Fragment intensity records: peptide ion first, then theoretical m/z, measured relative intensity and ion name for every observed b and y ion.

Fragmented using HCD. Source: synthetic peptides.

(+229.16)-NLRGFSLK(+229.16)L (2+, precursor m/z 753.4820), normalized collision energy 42
<pre>
344.213/1000 "b1"
457.297/380 "b2"
489.360/420 "y2"
525.337/140 "y7(2+)"
581.879/100 "y8(2+)"
602.444/150 "y3"
613.398/380 "b3"
670.420/50 "b4"
687.935/150 "b8(2+)"
689.476/250 "y4"
836.544/60 "y5"
893.566/410 "y6"
904.520/70 "b6"
1017.604/200 "b7"
</pre>

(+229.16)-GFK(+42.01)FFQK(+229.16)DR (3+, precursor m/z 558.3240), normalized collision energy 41
<pre>
175.119/1000 "y1"
287.192/170 "b1"
290.146/100 "y2"
302.686/100 "b3(2+)"
324.206/50 "y3(2+)"
388.235/40 "y4(2+)"
434.260/190 "b2"
461.769/60 "y5(2+)"
535.303/90 "y6(2+)"
604.366/700 "b3"
620.356/100 "y7(2+)"
647.404/60 "y3"
692.413/50 "b7(2+)"
693.890/70 "y8(2+)"
749.927/390 "b8(2+)"
751.434/500 "b4"
775.462/50 "y4"
898.502/110 "b5"
922.531/90 "y5"
1026.561/90 "b6"
1069.599/100 "y6"
1239.705/30 "y7"
</pre>

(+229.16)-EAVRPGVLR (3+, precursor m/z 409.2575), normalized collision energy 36
<pre>
175.119/780 "y1"
271.176/200 "y5(2+)"
288.203/90 "y2"
343.213/130 "b4(2+)"
349.227/40 "y6(2+)"
359.213/380 "b1"
387.271/120 "y3"
420.250/150 "b6(2+)"
430.250/670 "b2"
434.280/220 "y8(2+)"
444.293/270 "y4"
469.785/160 "b7(2+)"
526.327/70 "b8(2+)"
529.318/290 "b3"
541.346/1000 "y5"
</pre>

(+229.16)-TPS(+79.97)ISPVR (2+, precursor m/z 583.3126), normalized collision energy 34
<pre>
175.119/750 "y1"
331.218/1000 "b1"
371.240/400 "y3"
418.207/20 "y7(2+)"
428.271/20 "b2"
458.272/230 "y4"
571.356/360 "y5"
795.385/20 "b5"
835.407/20 "y7"
991.506/30 "b7"
</pre>

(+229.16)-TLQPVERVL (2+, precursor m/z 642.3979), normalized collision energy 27
<pre>
132.102/20 "y1"
231.170/80 "y2"
331.218/410 "b1"
387.271/420 "y3"
444.302/340 "b2"
527.316/1000 "b7(2+)"
572.361/940 "b3"
576.851/680 "b8(2+)"
712.435/530 "y6"
768.482/150 "b5"
897.524/170 "b6"
953.578/190 "y8"
</pre>

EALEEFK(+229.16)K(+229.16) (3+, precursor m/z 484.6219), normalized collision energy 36
<pre>
201.087/210 "b2"
314.171/30 "b3"
367.270/340 "y2(2+)"
376.276/320 "y1"
440.805/690 "y3(2+)"
505.326/1000 "y4(2+)"
569.847/1000 "y5(2+)"
626.389/400 "y6(2+)"
661.908/60 "y7(2+)"
</pre>

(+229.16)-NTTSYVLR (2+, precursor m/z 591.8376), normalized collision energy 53
<pre>
175.119/1000 "y1"
288.203/110 "y2"
344.213/390 "b1"
387.271/50 "y3"
445.261/270 "b2"
546.308/370 "b3"
550.335/50 "y4"
633.341/440 "b4"
637.367/40 "y5"
738.414/20 "y6"
796.404/60 "b5"
839.462/10 "y7"
</pre>

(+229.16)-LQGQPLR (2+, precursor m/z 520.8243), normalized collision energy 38
<pre>
175.119/850 "y1"
288.203/30 "y2"
343.254/320 "b1"
385.256/140 "y3"
471.313/250 "b2"
513.314/40 "y4"
528.334/220 "b3"
570.336/160 "y5"
656.393/1000 "b4"
698.394/260 "y6"
753.446/70 "b5"
866.530/190 "b6"
</pre>

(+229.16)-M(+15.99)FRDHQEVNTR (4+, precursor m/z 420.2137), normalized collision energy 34
<pre>
175.119/170 "y1"
245.143/30 "y4(2+)"
276.167/220 "y2"
311.492/90 "b5(3+)"
354.178/300 "b6(3+)"
373.693/10 "y6(2+)"
377.206/30 "b1"
390.210/1000 "y3"
397.192/280 "b7(3+)"
398.205/620 "b4(2+)"
430.215/30 "b8(3+)"
442.223/20 "y7(2+)"
466.734/970 "b5(2+)"
468.229/30 "b9(3+)"
489.278/580 "y4"
530.763/190 "b6(2+)"
595.285/180 "b7(2+)"
618.321/280 "y5"
644.819/10 "b8(2+)"
746.379/30 "y6"
795.402/10 "b4"
</pre>

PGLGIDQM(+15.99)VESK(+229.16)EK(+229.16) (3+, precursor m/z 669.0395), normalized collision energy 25
<pre>
155.081/333 "b2"
438.271/333 "b5"
539.829/333 "y5(2+)"
553.298/667 "b6"
589.363/333 "y6(2+)"
726.910/667 "y8(2+)"
784.424/1000 "y9(2+)"
869.477/667 "y11(2+)"
</pre>

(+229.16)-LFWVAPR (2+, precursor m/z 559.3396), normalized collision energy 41
<pre>
175.119/440 "y1"
272.172/290 "y2"
343.209/200 "y3"
343.254/550 "b1"
442.277/160 "y4"
490.323/840 "b2"
628.357/200 "y5"
676.402/1000 "b3"
846.508/180 "b5"
</pre>